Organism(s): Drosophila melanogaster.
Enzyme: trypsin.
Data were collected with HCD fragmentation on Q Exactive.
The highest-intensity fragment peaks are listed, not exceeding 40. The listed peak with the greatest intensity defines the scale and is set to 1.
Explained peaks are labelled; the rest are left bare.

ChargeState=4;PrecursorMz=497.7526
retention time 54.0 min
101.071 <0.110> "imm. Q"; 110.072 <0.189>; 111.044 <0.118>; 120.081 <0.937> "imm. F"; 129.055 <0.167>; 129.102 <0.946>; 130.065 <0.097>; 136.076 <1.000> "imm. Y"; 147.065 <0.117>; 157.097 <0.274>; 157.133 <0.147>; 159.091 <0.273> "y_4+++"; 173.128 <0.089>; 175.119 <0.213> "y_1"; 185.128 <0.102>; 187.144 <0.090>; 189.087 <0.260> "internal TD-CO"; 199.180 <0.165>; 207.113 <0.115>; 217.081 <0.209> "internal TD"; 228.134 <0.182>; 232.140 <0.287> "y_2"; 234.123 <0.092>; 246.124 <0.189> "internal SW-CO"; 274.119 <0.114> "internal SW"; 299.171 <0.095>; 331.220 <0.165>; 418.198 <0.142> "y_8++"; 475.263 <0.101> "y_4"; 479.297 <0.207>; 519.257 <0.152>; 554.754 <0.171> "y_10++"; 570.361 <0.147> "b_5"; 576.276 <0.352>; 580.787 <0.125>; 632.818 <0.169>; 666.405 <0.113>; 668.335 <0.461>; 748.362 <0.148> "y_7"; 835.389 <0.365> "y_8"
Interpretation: KLVTQYFSWSGTDKDGR
ID confidence: 90%
Could also be: nothing close
Mods: none
Molecular formula: C89H134N24O28
Share of listed intensity explained: 50%
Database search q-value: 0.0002
Protein: Elongation factor 1-gamma (eEF1gamma, Q9NJH0)
Neutral mass: 1986.981 Da